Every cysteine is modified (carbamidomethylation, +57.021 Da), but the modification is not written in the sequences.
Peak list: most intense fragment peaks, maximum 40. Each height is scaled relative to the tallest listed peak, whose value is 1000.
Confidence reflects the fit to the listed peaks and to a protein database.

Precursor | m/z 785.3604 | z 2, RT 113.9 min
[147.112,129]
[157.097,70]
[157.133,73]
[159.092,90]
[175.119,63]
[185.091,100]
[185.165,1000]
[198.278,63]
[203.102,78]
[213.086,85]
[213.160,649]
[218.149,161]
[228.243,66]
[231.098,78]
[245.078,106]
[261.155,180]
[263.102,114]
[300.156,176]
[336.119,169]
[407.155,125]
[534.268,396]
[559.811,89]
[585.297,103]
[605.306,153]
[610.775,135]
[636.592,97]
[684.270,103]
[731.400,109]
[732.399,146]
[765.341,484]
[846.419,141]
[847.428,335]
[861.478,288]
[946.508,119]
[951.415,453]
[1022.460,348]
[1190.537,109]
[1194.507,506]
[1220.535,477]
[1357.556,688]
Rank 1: LVYGDAWCASWNK
Certainty: 99%
Other contenders: none in contention
Mods: only the fixed ones; Formula: C72H100N18O20S; Mass error: -1.2 ppm; From protein: High-potential iron-sulfur protein (Bd1802, Q6MM43); Position in protein: 109-121
Matched peaks: {"147.112": "y1", "159.092": "W immonium", "185.165": "a2", "213.160": "b2", "261.155": "y2", "336.119": "internal-YGD", "407.155": "internal-YGDA", "534.268": "y4", "605.306": "y5", "765.341": "y6", "951.415": "y7", "1022.460": "y8", "1194.507": "y10", "1357.556": "y11"}

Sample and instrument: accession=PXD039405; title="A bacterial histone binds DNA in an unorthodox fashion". Recorded for this sample: organism: Bdellovibrio bacteriovorus; material: cells; extract: whole cell extract; method: Q Exactive, HCD, 120 min gradient. The peptides result from digestion with trypsin. Dissociation method: HCD.